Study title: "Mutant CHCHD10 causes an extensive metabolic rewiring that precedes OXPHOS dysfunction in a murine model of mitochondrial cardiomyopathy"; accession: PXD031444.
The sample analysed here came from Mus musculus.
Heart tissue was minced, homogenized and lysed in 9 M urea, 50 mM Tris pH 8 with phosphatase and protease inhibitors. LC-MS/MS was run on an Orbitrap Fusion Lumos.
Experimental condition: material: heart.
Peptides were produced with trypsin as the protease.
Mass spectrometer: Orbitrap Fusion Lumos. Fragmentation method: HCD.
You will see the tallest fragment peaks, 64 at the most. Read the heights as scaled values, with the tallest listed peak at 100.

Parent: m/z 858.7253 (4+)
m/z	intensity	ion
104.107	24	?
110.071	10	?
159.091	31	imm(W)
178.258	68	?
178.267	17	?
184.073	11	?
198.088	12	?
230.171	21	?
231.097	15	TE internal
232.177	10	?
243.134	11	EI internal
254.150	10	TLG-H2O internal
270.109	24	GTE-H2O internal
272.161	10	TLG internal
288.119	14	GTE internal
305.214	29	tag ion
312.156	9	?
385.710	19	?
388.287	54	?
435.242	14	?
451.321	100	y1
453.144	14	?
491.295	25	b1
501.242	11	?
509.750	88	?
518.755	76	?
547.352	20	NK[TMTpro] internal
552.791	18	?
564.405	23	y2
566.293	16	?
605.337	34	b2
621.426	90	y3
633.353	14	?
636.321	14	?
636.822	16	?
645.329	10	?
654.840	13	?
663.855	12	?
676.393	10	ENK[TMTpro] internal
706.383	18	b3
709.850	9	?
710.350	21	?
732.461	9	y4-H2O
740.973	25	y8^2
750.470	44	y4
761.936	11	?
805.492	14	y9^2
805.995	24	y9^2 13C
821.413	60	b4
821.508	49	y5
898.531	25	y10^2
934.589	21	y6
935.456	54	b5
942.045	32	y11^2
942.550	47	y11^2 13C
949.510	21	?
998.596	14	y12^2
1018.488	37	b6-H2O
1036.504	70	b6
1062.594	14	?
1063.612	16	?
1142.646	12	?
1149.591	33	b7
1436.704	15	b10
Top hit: [TMTpro]-WNTDNTLGTEISWENK[TMTpro]LAEGLK[TMTpro]
P(correct): 99%
Alternatives: n/a
PTMs: a TMTpro tag on the N-terminus, a TMTpro tag on K16 and a TMTpro tag on K22 | Chemical formula: C135[13C]21H246N32[15N]6O47 | Precursor mass error: +4.9 ppm | Explained intensity: 61% | Order taken from the database: G8-E10, N15-K16